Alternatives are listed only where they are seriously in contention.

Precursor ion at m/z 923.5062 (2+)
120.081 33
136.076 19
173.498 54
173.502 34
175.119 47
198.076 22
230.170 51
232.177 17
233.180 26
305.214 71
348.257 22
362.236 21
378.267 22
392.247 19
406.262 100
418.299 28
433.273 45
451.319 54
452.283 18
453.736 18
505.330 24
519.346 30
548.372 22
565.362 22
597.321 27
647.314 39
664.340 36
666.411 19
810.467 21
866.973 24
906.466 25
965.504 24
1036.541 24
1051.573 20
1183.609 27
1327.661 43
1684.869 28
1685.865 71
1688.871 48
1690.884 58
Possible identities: {"[+304.2071]-TIGSFASTLPTYQR": 0.99}
Calculated mass: 1844.9957 Da
Precursor mass error: +1.2 ppm
Neutral mass: 1844.998 Da
Residues whose order the peaks leave open: G3-S4, S7-L9, P10-Q13
Labelled peaks: b1 (406.262) | whole tag (305.214) | y1 (175.119) | y12 (1327.661) | y5-NH3 (647.314) | y5 (664.340) | imm(F) (120.081) | b2 (519.346) | y10 (1183.609) | y8 (965.504) | y9 (1036.541) | a1 (378.267) | a3 (548.372) | b5 (810.467) | b8-H2O (1051.573) | imm(Y) (136.076)

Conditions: Source species: Rattus norvegicus. Sample conditions: material: whole brain. Digest: trypsin. Instrument: Orbitrap Fusion (fragmentation by HCD).